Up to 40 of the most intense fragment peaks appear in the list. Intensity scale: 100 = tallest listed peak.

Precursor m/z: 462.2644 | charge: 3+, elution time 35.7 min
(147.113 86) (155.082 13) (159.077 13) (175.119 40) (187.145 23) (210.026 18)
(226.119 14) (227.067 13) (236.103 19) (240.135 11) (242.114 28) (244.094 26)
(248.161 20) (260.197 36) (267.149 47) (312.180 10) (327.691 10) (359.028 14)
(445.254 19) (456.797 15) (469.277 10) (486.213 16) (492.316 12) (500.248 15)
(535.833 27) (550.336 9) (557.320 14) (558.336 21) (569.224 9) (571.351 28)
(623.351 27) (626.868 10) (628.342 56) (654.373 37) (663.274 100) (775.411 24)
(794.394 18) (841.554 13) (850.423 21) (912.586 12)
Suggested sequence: DQASAAKKLE(-18.01)ITK
Chance of being right: 75%
Runners-up: something unlisted, 25%
Neutral mass: 1383.771 Da
Marked peaks:
- y1, 147.113
- b2-NH3, 227.067
- b2, 244.094
- y2, 248.161
- y8++, 456.797
- y9++, 492.316
- y10++, 535.833
- y11++, 571.351
- y12-NH3++, 626.868
- y7, 841.554
- y8, 912.586

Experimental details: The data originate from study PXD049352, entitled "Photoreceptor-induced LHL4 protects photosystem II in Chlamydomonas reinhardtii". Material from Chlamydomonas reinhardtii was analysed. Protease used: trypsin. Which instrument? Orbitrap Exploris 480.